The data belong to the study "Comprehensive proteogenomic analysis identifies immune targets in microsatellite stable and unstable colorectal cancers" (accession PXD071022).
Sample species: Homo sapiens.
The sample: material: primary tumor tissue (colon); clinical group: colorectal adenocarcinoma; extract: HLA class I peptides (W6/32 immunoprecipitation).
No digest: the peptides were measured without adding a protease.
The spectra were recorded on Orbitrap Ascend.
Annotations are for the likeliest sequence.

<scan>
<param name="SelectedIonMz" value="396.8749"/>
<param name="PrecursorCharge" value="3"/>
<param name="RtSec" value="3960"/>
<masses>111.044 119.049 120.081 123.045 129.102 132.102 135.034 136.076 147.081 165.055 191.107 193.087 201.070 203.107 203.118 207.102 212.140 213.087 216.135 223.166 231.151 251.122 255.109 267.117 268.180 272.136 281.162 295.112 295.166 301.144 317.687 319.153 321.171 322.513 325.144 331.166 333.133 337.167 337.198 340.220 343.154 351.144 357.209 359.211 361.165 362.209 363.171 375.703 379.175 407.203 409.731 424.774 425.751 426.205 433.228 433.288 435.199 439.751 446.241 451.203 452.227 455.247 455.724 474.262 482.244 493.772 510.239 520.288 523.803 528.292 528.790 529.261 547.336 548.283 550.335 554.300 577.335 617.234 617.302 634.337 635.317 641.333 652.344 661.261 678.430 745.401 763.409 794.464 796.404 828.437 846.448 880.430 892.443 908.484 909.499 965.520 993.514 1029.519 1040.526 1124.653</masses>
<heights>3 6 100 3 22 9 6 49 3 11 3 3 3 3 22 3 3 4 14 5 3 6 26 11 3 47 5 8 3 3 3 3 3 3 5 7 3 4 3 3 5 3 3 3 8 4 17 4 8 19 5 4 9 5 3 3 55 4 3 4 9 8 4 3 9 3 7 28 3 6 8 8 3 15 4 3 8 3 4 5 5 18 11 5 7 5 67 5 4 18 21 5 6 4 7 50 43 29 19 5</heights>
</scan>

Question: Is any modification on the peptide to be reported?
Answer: Yes, this peptide has oxidation on M7.

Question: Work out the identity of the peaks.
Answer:
| m/z | ion |
|---|---|
| 132.102 | y1+ |
| 426.205 | y3+ |
| 554.300 | y4+ |
| 641.333 | y5+ |
| 321.171 | y5++ |
| 272.136 | b2+ |
| 435.199 | b3+ |
| 548.283 | b4+ |
| 635.317 | b5+ |
| 763.409 | b6+ |
| 455.724 | b7++ |
| 529.261 | b8++ |
| 362.209 | y3-CH4SO+ |
| 577.335 | y5-CH4SO+ |
| 528.292 | y8-H2O++ |
| 255.109 | b2-NH3+ |
| 617.302 | b5-H2O+ |
| 745.401 | b6-H2O+ |
| 846.448 | b7-CH4SO+ |
| 892.443 | b7-H2O+ |
| 993.514 | b8-CH4SO+ |
| 407.203 | a3+ |
| 520.288 | a4+ |
| 216.135 | int. SK |
| 267.117 | int. M(ox)F-CO |
| 295.112 | int. M(ox)F |
| 363.171 | int. SKM(ox) |
| 510.239 | int. SKM(ox)F |
| 120.081 | imm. F |
| 136.076 | imm. Y |

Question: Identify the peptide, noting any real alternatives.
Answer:
  DRYISKM(ox)FL (99%)

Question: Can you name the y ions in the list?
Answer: y1, y3, y4 and y5.

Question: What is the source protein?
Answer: Small nuclear ribonucleoprotein Sm D2 (SNRPD2, P62316), residues 93 to 101.

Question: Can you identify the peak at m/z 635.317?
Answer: The signal at m/z 635.317 is annotated b5+: the first 5 residues (DRYIS), charge 1+.